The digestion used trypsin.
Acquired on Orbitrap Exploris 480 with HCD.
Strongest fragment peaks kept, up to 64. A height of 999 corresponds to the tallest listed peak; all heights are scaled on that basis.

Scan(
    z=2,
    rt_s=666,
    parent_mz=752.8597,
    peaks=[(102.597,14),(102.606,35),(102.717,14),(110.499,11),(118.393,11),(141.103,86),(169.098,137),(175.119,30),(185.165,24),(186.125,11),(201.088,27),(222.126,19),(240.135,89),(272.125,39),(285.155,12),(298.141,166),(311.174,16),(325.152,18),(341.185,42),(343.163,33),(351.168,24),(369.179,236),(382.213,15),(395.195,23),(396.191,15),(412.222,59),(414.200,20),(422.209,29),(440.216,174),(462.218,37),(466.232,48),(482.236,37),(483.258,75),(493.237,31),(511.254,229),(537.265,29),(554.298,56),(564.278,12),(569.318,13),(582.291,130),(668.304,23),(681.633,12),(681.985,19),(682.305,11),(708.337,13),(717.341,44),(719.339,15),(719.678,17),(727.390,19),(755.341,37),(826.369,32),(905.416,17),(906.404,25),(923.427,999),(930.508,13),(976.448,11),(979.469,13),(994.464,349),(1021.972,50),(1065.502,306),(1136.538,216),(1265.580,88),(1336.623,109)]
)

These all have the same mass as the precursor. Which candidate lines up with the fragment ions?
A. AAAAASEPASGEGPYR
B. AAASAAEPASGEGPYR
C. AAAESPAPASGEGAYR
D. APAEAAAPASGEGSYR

Choice D, APAEAAAPASGEGSYR.

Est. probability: 99%
Marked peaks:
141.103 → a2
169.098 → b2
175.119 → y1
201.088 → AE internal
222.126 → b3-H2O
240.135 → b3
272.125 → AEA internal
298.141 → PAE internal
311.174 → AAAP internal
341.185 → a4
343.163 → AEAA internal
351.168 → b4-H2O
369.179 → b4
412.222 → a5
422.209 → b5-H2O
440.216 → b5
462.218 → y9++
482.236 → y4
483.258 → a6
511.254 → b6
554.298 → a7
564.278 → b7-H2O
582.291 → b7
668.304 → y6
708.337 → y15-H2O++
717.341 → y15++
755.341 → y7
826.369 → y8
905.416 → y9-H2O
906.404 → y9-NH3
923.427 → y9
976.448 → y10-H2O
994.464 → y10
1065.502 → y11
1136.538 → y12
1265.580 → y13
1336.623 → y14